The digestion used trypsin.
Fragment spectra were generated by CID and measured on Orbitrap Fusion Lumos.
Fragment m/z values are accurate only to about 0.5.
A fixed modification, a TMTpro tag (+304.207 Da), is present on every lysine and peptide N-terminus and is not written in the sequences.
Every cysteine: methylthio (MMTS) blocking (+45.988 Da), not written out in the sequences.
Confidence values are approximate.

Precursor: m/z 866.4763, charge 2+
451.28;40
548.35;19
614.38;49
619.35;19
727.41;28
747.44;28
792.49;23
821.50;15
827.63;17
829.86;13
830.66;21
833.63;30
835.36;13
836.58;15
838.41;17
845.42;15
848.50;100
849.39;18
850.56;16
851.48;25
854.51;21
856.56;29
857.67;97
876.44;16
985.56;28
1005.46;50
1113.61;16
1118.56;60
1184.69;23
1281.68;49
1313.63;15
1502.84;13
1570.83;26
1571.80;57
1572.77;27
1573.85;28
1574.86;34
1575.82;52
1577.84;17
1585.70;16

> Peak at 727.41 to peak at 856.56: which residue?
With a residue mass of 129.04, glutamate (E) matches the gap of 129.15.

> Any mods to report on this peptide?
No.

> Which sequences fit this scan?
#1 NEAQEEIYK (confidence 99%)

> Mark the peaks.
ion	m/z
precursor-H2O++	857.67
b7	1118.56
b6	1005.46
b8	1281.68
y2	614.38
y1	451.28
y4	856.56
y3	727.41
y5	985.56
b4	747.44
y7	1184.69
b2	548.35
b3	619.35
y6	1113.61
b5	876.44
y8	1313.63